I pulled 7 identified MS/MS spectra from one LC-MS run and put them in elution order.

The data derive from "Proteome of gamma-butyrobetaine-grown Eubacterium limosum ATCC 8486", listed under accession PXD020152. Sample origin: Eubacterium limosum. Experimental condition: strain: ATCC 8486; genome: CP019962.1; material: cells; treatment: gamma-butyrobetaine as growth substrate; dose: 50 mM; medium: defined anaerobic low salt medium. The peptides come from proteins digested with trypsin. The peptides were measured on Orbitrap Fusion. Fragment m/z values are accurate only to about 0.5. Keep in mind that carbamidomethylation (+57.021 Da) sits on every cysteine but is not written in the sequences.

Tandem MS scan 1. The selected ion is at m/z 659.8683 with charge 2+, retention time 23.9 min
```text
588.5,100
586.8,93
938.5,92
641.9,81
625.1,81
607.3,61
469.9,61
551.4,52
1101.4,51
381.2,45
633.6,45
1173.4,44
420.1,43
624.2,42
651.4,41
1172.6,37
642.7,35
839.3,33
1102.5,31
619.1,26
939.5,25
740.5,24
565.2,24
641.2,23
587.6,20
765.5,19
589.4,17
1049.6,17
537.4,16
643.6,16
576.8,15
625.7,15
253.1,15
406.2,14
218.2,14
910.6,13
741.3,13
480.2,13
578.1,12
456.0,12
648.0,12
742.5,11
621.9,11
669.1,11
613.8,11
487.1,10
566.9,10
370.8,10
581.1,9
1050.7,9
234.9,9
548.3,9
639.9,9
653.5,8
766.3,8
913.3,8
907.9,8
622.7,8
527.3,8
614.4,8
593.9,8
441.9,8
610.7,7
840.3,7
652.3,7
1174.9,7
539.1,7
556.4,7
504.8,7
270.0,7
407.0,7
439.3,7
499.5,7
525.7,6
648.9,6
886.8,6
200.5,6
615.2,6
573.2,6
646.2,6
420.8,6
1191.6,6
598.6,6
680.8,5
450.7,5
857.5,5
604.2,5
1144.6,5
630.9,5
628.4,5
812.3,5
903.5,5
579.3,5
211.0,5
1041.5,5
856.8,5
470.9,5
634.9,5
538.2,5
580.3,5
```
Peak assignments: b10++ (586.8) | b8+ (938.5) | b8++ (469.9) | b9++ (551.4) | b9+ (1101.4) | y3+ (381.2) | b7++ (420.1) | b10+ (1172.6) | b7+ (839.3) | b9+ M+1 (1102.5) | b8+ M+1 (939.5) | y7+ (765.5) | y9+ (1049.6) | b4-NH3+ (537.4) | b2-NH3+ (253.1) | y2+ (218.2) | y4+ (480.2) | b6++ (370.8) | y9+ M+1 (1050.7) | y7+ M+1 (766.3) | b7+ M+1 (840.3) | b2+ (270.0) | a10+ (1144.6) | b4-NH3+ M+1 (538.2)
Proposed peptide: LRHFGEVVYAK - almost certain

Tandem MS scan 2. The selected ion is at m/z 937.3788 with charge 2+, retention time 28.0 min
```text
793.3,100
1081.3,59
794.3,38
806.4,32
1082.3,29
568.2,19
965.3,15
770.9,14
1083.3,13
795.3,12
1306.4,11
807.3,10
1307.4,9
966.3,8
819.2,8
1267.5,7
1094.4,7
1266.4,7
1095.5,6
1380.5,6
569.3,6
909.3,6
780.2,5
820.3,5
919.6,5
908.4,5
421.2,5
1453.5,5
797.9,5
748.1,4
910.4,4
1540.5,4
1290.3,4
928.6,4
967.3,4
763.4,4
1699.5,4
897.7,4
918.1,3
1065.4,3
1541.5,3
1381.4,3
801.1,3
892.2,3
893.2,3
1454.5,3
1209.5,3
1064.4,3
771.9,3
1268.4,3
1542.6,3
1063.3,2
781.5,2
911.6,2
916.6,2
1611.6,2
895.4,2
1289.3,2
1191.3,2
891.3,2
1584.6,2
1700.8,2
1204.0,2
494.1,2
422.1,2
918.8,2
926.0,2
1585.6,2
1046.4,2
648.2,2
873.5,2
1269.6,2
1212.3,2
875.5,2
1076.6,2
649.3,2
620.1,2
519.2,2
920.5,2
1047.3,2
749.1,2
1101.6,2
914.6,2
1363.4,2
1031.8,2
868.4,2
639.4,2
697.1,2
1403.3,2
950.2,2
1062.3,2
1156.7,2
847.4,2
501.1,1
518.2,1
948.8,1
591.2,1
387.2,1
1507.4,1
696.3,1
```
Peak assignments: y7+ (793.3) | b10+ (1081.3) | y7+ M+1 (794.3) | y15++ (806.4) | b10+ M+1 (1082.3) | y4+ (568.2) | y9+ (965.3) | y14++ (770.9) | b13+ (1306.4) | b13+ M+1 (1307.4) | b9+ (966.3) | y10+ (1094.4) | y12+ (1266.4) | y13+ (1380.5) | y4+ M+1 (569.3) | b8+ (909.3) | b7+ (780.2) | y8+ (908.4) | y3+ (421.2) | b14+ (1453.5) | b8+ M+1 (910.4) | y14+ (1540.5) | b9+ M+1 (967.3) | b16+ (1699.5) | y14+ M+1 (1541.5) | y13+ M+1 (1381.4) | b8-NH3+ (892.2) | b14+ M+1 (1454.5) | y11+ (1209.5) | b10-NH3+ (1064.4) | b10-H2O+ (1063.3) | y15+ (1611.6) | y11-H2O+ (1191.3) | b15+ (1584.6) | b4+ (494.1) | b15+ M+1 (1585.6)
Proposed peptide: YVACNGDEGDPGAFMDR - almost certain

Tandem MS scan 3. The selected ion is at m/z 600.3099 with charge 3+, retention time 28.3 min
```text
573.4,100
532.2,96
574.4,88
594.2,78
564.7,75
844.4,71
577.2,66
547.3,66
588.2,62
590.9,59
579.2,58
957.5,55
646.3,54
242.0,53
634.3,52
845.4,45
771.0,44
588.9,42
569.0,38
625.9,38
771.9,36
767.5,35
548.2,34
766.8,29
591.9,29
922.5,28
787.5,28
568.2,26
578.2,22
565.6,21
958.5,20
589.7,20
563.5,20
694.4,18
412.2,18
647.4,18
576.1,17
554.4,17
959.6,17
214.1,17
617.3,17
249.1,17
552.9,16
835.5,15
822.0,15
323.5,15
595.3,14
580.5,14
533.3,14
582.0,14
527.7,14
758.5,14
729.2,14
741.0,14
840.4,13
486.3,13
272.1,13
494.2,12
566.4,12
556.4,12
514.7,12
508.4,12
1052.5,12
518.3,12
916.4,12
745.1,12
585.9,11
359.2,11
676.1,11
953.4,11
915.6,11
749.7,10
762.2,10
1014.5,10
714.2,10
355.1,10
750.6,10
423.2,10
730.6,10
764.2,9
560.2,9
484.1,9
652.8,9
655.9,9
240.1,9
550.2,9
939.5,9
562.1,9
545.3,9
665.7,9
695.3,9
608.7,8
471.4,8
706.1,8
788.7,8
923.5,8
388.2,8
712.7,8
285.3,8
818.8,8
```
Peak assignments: y4+ (532.2) | prec-H2O+++ (594.2) | b10++ (577.2) | y5+ (646.3) | b2+ (242.0) | b11++ (634.3) | y11++ (694.4) | b4+ or b7++ (412.2) | y5+ M+1 (647.4) | a2+ (214.1) | y4+ M+1 (533.3) | y2+ (272.1) | a3+ (285.3)
Proposed peptide: KLAVTYFNSENPYPR - almost certain

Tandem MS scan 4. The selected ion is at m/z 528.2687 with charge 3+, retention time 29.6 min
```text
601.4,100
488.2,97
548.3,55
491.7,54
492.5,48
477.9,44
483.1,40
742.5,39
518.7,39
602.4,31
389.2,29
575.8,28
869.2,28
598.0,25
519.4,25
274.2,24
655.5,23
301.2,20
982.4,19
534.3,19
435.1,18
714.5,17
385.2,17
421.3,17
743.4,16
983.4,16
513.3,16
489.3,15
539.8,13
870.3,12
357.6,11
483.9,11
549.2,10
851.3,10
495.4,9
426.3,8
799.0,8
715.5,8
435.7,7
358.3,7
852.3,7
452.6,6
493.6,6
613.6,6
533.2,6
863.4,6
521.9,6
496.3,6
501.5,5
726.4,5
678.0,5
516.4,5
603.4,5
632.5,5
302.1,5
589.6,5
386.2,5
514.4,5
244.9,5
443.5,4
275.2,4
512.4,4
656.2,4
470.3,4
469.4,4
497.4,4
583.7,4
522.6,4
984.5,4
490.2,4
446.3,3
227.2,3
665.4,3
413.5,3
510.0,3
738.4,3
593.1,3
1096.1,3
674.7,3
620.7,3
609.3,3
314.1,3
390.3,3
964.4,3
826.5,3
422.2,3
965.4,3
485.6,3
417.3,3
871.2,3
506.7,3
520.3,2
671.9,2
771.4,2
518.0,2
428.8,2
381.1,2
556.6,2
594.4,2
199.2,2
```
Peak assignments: y5+ (601.4) | y4+ (488.2) | b9++ (548.3) | b8++ (491.7) | y5+ M+1 (602.4) | y3+ (389.2) | b7+ (869.2) | b10++ (598.0) | y2+ (274.2) | b11++ (655.5) | y5++ (301.2) | b8+ (982.4) | b7++ (435.1) | y6+ (714.5) | y4+ M+1 (489.3) | b7+ M+1 (870.3) | y6++ (357.6) | b7-H2O+ (851.3) | b7-H2O++ (426.3) | y6+ M+1 (715.5) | y12++ (726.4) | y3+ M+1 (390.3) | b8-H2O+ (964.4)
Proposed peptide: MDEHENILIVDVR - almost certain

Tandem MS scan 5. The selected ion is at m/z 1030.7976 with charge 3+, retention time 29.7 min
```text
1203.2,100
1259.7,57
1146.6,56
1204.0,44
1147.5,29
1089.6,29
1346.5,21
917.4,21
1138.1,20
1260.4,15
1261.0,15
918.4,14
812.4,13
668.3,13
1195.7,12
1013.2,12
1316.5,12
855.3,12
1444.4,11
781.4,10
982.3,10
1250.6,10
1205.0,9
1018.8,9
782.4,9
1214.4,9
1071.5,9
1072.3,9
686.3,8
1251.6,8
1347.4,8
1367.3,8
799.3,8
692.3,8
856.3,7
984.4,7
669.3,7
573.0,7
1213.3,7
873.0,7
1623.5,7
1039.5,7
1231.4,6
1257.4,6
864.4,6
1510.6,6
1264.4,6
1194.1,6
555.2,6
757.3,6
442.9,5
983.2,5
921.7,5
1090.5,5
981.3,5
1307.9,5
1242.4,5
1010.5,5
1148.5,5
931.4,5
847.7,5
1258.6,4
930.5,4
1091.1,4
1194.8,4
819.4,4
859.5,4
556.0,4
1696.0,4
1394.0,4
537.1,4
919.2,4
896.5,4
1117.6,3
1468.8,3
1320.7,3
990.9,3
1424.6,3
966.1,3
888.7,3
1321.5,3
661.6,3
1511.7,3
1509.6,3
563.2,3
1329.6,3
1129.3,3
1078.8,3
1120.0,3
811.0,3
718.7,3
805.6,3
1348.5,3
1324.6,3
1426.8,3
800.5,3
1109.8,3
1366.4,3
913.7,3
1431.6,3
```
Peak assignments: y20++ (1203.2) | y21++ (1259.7) | y19++ (1146.6) | y18++ (1089.6) | y11+ (1346.5) | y15++ (917.4) | y13++ (812.4) | b6-H2O+ (668.3) | y22++ (1316.5) | y7+ (855.3) | b24++ (1444.4) | b7-H2O+ (781.4) | y21-H2O++ (1250.6) | y10-NH3+ (1214.4) | y9+ (1071.5) | b6+ (686.3) | y11+ M+1 (1347.4) | b7+ (799.3) | y6+ (692.3) | y7+ M+1 (856.3) | y8+ (984.4) | b15++ (873.0) | y13+ (1623.5) | y10+ (1231.4) | b5-H2O+ (555.2) | b17++ (1010.5) | b16++ (930.5) | b8-NH3+ (896.5) | y12+ (1509.6) | y5+ (563.2) | b7+ M+1 (800.5) | b8+ (913.7)
Proposed peptide: ENDTLIINTDKPINYDCSEYEEETGK - almost certain

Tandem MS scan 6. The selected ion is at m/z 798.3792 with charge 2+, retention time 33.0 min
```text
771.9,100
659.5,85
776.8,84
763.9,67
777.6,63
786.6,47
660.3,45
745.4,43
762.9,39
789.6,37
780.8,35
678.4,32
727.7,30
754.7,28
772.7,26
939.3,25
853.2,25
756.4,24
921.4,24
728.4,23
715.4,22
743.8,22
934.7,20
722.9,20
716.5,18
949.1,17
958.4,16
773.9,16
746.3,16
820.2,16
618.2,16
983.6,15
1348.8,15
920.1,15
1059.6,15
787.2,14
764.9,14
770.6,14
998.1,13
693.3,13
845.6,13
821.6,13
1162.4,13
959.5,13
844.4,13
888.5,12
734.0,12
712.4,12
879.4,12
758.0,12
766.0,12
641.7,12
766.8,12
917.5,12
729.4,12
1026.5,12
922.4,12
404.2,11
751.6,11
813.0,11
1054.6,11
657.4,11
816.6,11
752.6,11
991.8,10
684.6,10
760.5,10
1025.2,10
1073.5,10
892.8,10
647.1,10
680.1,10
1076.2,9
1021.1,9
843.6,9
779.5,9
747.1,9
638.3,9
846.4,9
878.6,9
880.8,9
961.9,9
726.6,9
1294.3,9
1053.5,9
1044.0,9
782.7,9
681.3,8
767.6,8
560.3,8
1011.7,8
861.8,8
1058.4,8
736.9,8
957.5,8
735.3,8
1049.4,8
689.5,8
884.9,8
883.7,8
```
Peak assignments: prec-H2O++ (789.6) | y9+ (921.4) | y6+ (618.2) | y13+ (1348.8) | y9+ M+1 (922.4) | y4+ (404.2) | b6-H2O+ (657.4) | y10+ (1049.4) | y7+ (689.5)
Proposed peptide: SCSVLQTMADVTGAR - highly likely

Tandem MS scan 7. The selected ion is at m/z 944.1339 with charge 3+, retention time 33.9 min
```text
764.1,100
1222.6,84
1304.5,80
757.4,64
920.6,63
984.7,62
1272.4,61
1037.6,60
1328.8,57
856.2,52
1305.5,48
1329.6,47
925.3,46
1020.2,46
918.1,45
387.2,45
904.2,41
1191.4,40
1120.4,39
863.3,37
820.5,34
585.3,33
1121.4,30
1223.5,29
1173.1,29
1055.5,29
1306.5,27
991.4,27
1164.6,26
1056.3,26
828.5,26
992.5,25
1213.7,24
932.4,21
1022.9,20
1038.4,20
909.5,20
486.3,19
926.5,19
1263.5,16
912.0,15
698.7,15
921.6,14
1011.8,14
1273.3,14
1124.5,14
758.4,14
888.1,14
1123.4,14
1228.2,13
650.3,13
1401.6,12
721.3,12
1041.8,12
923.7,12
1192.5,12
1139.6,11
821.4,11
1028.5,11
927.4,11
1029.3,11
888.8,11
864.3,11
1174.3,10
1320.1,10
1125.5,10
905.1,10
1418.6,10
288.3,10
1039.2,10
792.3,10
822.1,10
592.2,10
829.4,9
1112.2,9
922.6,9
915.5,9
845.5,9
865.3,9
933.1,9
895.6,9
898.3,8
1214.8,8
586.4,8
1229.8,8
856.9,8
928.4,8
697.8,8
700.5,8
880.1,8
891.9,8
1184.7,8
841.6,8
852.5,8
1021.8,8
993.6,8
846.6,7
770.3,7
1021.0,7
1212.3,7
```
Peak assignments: y14++ (764.1) | b23++ (1222.6) | b12+ (1304.5) | y7+ (757.4) | y17++ (920.6) | y18++ (984.7) | b24++ (1272.4) | b19++ (1037.6) | b25++ (1328.8) | y16++ (856.2) | b12+ M+1 (1305.5) | y19++ (1020.2) | y3+ (387.2) | b11+ (1191.4) | b10+ or y21++ (1120.4) | b8+ (863.3) | y15++ (820.5) | y5+ (585.3) | b22++ (1173.1) | y10+ or y20++ (1055.5) | b9+ (991.4) | y8+ (828.5) | y4+ (486.3) | y7+ M+1 (758.4) | b21++ (1123.4) | y23++ (1228.2) | b6+ (721.3) | b11+ M+1 (1192.5) | b19-H2O++ (1028.5) | b16++ (888.8) | b8+ M+1 (864.3) | b13+ (1418.6) | y2+ (288.3) | b7+ (792.3) | b5+ (592.2) | y8+ M+1 (829.4) | y5+ M+1 (586.4) | y22++ (1184.7)
Proposed peptide: VFESEEAAQEAINNDQINAGDVVVIR - almost certain